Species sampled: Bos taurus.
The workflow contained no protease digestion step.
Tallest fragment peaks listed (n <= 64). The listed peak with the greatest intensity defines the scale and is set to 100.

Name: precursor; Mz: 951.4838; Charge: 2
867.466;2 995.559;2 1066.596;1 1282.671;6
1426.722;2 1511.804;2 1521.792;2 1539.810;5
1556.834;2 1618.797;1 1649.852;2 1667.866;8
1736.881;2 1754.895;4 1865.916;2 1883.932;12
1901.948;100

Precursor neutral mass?
Neutral mass: 1900.953 Da; formula: (m/z − 1.00728) × 2.

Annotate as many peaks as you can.
867.466 b8 | 995.559 b9 | 1066.596 b10 | 1282.671 b12 | 1426.722 b14 | 1511.804 a15 | 1521.792 b15-H2O | 1539.810 b15 | 1618.797 y15 | 1649.852 b16-H2O | 1667.866 b16 | 1736.881 b17-H2O | 1754.895 b17 | 1901.948 prec

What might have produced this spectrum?
SPVGQRIEKATDGSLQSE
Confidence: 99%

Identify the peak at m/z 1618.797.
m/z 1618.797 corresponds to y15, i.e. the last 15 residues (GQRIEKATDGSLQSE), charge 1+.

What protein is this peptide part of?
Target of myb1 membrane trafficking protein (TOM1, A0A3Q1MAL1), residues 11 to 28.